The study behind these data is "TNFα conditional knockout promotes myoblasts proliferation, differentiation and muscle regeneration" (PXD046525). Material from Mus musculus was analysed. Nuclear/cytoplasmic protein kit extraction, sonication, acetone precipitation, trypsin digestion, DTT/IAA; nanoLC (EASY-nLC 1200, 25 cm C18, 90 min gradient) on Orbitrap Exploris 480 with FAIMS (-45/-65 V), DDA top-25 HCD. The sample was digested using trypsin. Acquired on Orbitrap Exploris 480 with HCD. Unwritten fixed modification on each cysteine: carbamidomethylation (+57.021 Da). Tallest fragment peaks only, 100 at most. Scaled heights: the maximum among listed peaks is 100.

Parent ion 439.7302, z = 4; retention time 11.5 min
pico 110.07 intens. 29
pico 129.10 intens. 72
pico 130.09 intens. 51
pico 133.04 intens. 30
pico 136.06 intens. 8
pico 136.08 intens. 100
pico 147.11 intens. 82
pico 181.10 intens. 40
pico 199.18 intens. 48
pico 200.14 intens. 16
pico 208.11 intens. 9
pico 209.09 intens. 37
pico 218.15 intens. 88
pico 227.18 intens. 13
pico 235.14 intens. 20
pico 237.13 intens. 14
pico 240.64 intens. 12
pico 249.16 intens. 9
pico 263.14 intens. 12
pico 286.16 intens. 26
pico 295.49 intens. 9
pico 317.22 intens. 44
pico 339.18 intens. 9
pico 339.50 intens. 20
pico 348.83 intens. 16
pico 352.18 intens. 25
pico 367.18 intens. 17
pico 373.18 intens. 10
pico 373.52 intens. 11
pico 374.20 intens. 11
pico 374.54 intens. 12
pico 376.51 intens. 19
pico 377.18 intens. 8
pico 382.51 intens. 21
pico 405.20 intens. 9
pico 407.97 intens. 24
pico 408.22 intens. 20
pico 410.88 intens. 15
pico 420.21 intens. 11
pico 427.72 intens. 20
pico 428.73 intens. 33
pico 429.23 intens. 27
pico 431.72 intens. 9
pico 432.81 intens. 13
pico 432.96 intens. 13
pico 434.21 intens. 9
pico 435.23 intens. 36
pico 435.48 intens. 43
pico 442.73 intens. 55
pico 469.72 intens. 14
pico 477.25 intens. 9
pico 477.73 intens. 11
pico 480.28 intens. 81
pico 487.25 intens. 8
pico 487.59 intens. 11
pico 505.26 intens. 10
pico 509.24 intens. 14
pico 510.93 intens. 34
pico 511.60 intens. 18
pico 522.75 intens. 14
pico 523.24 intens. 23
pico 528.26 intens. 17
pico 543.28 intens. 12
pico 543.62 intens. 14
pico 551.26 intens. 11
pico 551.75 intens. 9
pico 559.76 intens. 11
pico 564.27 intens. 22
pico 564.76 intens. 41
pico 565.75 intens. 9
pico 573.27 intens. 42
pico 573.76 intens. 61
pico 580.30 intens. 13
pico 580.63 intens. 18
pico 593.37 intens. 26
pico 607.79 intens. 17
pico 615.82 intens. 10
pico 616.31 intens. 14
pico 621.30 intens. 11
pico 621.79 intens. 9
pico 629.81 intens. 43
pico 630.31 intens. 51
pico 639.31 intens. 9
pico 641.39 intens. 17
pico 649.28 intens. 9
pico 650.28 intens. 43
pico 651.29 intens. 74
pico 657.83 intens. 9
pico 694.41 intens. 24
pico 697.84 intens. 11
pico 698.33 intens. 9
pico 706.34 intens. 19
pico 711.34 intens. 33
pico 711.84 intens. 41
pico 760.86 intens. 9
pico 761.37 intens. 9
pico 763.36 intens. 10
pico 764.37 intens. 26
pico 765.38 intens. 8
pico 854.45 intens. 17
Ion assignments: 110.07 is imm. H, 129.10 is y(1)-H2O, 130.09 is y(1)-NH3, 133.04 is imm. C(cam), 136.08 is imm. Y, 147.11 is y(1), 200.14 is y(2)-H2O, 208.11 is b(2)-H2O, 209.09 is b(2)-NH3, 218.15 is y(2), 235.14 is int. YV-CO, 240.64 is y(4)^2, 263.14 is int. YV, 317.22 is y(3), 374.20 is b(7)-H2O^2, 427.72 is y(7)^2, 435.23 is prec-H2O^4, 435.48 is prec-NH3^4, 442.73 is b(8)-H2O^2, 480.28 is y(4), 487.25 is y(12)^3, 487.59 is y(12)^3 iso1, 510.93 is y(13)^3, 522.75 is b(9)-H2O^2, 523.24 is b(9)-NH3^2, 543.28 is y(14)^3, 543.62 is y(14)^3 iso1, 573.27 is b(10)-H2O^2, 573.76 is b(10)-NH3^2, 593.37 is y(5), 629.81 is b(11)-H2O^2, 630.31 is b(11)-NH3^2, 657.83 is y(11)-NH3^2, 694.41 is y(6), 711.34 is b(12)-H2O^2, 711.84 is b(12)-H2O^2 iso1, 761.37 is b(13)-NH3^2, 854.45 is y(7)
Interpretation: QPAQRPSHCTIYVAK 0.99
Elemental formula: C76H122N24O22S
Calculated mass: 1754.8886 Da
Backbone bonds with an ion: 10 of 14
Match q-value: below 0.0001
Protein match: Leucine--tRNA ligase, cytoplasmic (Lars1, Q8BMJ2)
Protein's organism: Mus musculus
Order not fixed by the main ion series: Q4-H8